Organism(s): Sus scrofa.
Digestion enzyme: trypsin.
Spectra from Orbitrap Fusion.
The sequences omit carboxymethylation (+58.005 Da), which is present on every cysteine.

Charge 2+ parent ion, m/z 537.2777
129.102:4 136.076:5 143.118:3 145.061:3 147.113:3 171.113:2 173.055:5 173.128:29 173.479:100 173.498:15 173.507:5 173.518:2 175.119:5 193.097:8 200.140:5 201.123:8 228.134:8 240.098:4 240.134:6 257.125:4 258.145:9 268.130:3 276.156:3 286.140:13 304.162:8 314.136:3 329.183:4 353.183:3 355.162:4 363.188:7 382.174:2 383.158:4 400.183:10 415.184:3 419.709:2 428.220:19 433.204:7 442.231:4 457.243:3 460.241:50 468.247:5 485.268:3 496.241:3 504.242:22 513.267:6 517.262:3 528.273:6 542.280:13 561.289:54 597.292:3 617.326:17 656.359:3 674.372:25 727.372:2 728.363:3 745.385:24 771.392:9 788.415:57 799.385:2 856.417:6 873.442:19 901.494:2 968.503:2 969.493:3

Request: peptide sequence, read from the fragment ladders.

The neutral mass is 1072.541 Da for the 2+ precursor at m/z 537.2777.

y-ion ladder, read starting at the C-terminus, from H2O plus a proton (19.018):
y1 147.113: +128.095 = K
y2 276.156: +129.043 = E
y3 363.188: +87.032 = S
y4 460.241: +97.053 = P
y5 561.289: +101.048 = T
y6 674.372: +113.083 = L/I
y7 788.415: +114.043 = N
y8 901.494: +113.079 = L/I
Delta (MH+ - last y): 172.05 = a gap that could be D + G

b-ion ladder, read starting at the N-terminus, from a single proton (1.007):
b2 173.055: +172.048 = a gap that could be D + G
b3 286.140: +113.085 = L/I
b4 400.183: +114.043 = N
b5 513.267: +113.084 = L/I

These steps get as far as [gap 172.048]LNLTPSEK, leaving the gaps open. Each L may be isoleucine.

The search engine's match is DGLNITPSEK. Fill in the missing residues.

172.048: DG, 172.048 by calculation
The peptide's calculated mass is 1072.540 Da.

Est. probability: 99%
Peak assignments: y1-H2O (129.102), internal GL-CO (143.118), a2 (145.061), y1 (147.113), internal GL (171.113), b2 (173.055), internal LN-CO (200.140), internal LN (228.134), a3 (258.145), b3-H2O (268.130), y2 (276.156), b3 (286.140), internal PSE (314.136), internal NIT (329.183), y3 (363.188), b4-H2O (382.174), b4-NH3 (383.158), b4 (400.183), internal TPSE (415.184), y4-H2O (442.231), y4 (460.241), a5 (485.268), b5-NH3 (496.241), b5 (513.267), parent-H2O²⁺ (528.273), y5 (561.289), b6-NH3 (597.292), y6-H2O (656.359), y6 (674.372), y7-NH3 (771.392), y7 (788.415), y8 (901.494)